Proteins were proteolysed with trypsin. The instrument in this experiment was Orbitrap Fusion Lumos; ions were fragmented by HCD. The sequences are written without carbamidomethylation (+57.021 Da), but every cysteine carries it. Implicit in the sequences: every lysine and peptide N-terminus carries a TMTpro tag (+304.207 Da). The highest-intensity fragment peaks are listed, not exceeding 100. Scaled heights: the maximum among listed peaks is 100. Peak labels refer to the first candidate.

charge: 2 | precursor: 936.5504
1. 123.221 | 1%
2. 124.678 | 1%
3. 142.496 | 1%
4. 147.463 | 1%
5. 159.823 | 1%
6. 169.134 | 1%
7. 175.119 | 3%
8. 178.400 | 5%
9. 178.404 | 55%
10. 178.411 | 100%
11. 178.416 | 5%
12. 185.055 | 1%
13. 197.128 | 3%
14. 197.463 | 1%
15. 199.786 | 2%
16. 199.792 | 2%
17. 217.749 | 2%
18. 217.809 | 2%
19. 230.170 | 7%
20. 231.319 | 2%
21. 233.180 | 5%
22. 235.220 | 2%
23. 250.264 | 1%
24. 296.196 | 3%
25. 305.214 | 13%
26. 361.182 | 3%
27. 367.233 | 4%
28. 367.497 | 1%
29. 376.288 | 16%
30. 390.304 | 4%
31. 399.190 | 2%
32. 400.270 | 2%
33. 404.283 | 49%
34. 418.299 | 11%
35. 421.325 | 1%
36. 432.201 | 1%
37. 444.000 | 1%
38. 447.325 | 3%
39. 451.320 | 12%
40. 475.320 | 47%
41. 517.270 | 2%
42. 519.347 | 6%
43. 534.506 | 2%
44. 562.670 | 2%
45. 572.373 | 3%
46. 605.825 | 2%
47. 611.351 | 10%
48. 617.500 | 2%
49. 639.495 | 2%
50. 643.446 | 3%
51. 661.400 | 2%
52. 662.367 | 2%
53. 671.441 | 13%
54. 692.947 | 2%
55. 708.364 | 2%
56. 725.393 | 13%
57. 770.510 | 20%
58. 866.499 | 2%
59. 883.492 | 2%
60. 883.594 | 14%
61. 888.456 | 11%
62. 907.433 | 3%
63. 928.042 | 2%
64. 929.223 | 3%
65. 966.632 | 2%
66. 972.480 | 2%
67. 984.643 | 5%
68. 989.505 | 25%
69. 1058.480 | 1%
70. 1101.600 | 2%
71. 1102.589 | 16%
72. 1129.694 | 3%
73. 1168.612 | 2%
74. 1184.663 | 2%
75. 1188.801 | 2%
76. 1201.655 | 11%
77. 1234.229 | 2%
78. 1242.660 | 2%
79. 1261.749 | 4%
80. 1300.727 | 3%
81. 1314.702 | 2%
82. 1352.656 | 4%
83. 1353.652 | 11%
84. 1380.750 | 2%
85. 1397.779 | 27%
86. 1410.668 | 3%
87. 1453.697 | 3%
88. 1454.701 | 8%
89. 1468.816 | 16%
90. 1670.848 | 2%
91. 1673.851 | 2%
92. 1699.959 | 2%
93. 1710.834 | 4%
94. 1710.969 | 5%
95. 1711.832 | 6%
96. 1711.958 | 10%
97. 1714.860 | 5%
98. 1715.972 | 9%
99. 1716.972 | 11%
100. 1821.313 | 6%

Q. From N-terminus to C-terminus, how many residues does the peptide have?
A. Its length is 11 residues.

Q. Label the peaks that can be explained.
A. 451.320 = y1 +K | 611.351 = y2 +C | 725.393 = y3 +N | 888.456 = y4 +Y | 989.505 = y5 +T | 1102.589 = y6 +I | 1201.655 = y7 +V | 1300.727 = y8 +V | 1397.779 = y9 +P | 1468.816 = y10 +A | 404.283 = b1 +V | 475.320 = b2 +A | 572.373 = b3 +P | 671.441 = b4 +V | 770.510 = b5 +V | 883.594 = b6 +I | 984.643 = b7 +T | 1261.749 = b9 +YN | 708.364 = y3-NH3 | 972.480 = y5-NH3 | 1380.750 = y9-NH3 | 966.632 = b7-H2O | 1129.694 = b8-H2O | 376.288 = a1 | 447.325 = a2 | 643.446 = a4 | 928.042 = precursor-NH3++ | 169.134 = internal PV-CO | 197.128 = internal PV | 296.196 = internal PVV | 367.233 = internal APVV | 305.214 = tag ion

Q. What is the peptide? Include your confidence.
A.
* VAPVVITYNCK - very strong, 99%